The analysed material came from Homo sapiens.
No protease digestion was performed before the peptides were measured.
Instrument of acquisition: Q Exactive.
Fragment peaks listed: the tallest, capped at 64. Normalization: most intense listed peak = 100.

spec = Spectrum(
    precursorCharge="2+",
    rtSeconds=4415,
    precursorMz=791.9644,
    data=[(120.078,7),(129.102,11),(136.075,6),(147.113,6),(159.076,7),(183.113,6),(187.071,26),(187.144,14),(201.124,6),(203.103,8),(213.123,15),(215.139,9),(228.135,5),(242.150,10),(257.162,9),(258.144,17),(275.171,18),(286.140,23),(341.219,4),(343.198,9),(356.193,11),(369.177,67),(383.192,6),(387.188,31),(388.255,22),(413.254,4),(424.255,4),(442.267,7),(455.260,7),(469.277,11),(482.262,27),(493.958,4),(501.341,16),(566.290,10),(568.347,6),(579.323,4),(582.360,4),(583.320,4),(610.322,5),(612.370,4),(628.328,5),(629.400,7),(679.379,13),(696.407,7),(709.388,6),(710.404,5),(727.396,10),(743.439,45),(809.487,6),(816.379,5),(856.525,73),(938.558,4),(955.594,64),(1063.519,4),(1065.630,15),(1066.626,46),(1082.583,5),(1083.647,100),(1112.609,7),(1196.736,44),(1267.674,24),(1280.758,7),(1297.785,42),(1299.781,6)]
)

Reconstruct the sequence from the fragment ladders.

Precursor m/z 791.9644 at 2+ works out to 1581.914 Da neutral mass.

From the C-terminus, the y series, with water plus one proton (19.018) as its origin:
y1 147.113: +128.095 = K
y2 275.171: +128.058 = Q
y3 388.255: +113.084 = L/I
y4 501.341: +113.086 = L/I
y5 629.400: +128.059 = Q
y6 743.439: +114.039 = N
y7 856.525: +113.086 = L/I
y8 955.594: +99.069 = V
y9 1083.647: +128.053 = Q
y10 1196.736: +113.089 = L/I
y11 1297.785: +101.049 = T
The whole peptide (MH+) lies 285.14 above the last y ion, matching perhaps E + R, or V + W (order unknown)

b fragments, read from the N-terminus, starting with one proton (1.007):
b ion 187.071: +186.064 = perhaps W, or A + D, or E + G (order unknown)
b ion 286.140: +99.069 = V
b ion 387.188: +101.048 = T
b ion 628.328: +241.140 = perhaps L/I + Q (order unknown)
b ion 727.396: +99.068 = V
b ion 1082.583: +355.187 = an unassigned stretch

What the steps support is (186.064 Da)VTLQVLNQLLQK; they leave the rest open. Mass does not tell L from I, so L stands for either.

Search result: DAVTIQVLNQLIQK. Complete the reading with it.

DA accounts for the 186.064 gap (calc. 186.064).
Total: 1581.909 Da calculated, 1581.914 Da from the precursor.

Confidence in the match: 99%
Assignments:
  1083.647 y9
  856.525 y7
  369.177 b4-H2O
  955.594 y8
  1066.626 y9-NH3
  743.439 y6
  1196.736 y10
  1297.785 y11
  387.188 b4
  482.262 b5-H2O
  187.071 b2
  286.140 b3
  388.255 y3
  275.171 y2
  258.144 a3
  501.341 y4
  187.144 TI-CO internal
  469.277 LNQL internal
  129.102 y1-H2O
  356.193 LNQ internal
  242.150 IQ internal
  727.396 b7
  343.198 TIQ internal
  257.162 y2-H2O
  215.139 TI internal
  1280.758 y11-NH3
  629.400 y5
  455.260 QVLN internal
  442.267 VTIQ internal
  159.076 a2
  147.113 y1
  183.113 VT-H2O internal
  709.388 b7-H2O
  201.124 VT internal
  628.328 b6
  1082.583 b10
  228.135 QV internal
  610.322 b6-H2O
  612.370 y5-NH3
  341.219 IQV internal
  938.558 y8-NH3